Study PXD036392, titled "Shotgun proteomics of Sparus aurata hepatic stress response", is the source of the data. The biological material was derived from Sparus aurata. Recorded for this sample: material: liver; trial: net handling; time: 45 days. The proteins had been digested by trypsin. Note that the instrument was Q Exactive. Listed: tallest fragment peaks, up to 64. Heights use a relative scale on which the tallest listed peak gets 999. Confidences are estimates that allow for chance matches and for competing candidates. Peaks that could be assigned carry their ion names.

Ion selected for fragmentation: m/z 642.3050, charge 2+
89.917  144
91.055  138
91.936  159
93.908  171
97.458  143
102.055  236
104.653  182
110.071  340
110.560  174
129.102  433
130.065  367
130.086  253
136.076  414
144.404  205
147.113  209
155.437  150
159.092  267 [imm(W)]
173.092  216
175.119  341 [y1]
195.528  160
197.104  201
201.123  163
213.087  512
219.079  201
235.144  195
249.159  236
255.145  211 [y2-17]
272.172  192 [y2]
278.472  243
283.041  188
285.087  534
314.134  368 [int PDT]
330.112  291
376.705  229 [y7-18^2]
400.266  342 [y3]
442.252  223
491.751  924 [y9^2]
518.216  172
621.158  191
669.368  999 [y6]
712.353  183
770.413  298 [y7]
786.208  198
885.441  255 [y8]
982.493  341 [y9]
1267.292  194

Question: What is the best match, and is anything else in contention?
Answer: WDPDTPGDKPR
Assignment confidence: confident, 99%

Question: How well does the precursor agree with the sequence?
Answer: A theoretical m/z of 642.3044 puts the error at +1.0 ppm.